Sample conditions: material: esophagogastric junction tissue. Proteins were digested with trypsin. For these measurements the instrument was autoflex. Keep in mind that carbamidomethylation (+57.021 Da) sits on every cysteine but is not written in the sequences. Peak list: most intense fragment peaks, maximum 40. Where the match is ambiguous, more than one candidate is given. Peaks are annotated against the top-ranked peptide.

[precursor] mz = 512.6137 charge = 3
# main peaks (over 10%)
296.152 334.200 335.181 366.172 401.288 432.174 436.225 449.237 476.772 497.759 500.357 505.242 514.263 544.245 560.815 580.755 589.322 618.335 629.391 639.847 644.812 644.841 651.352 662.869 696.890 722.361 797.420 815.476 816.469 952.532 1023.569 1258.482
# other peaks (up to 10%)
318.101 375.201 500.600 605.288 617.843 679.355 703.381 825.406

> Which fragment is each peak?
y3 +LLR at 401.288, y4 +V at 500.357, y5 +E at 629.391, y6 +W at 815.476, y7 +H at 952.532, y7^2+ at 476.772, y8 +A at 1023.569, y9^2+ +P at 560.815, y10^2+ +G at 589.322, y11^2+ +T at 639.847

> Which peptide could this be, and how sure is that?
GSITGPAHWEVLLR
Reliability: high, 99%
Other candidates: n/a

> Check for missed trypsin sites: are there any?
No missed sites.

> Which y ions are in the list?
y3, y4, y5, y6, y7, y8, y9, y10 and y11.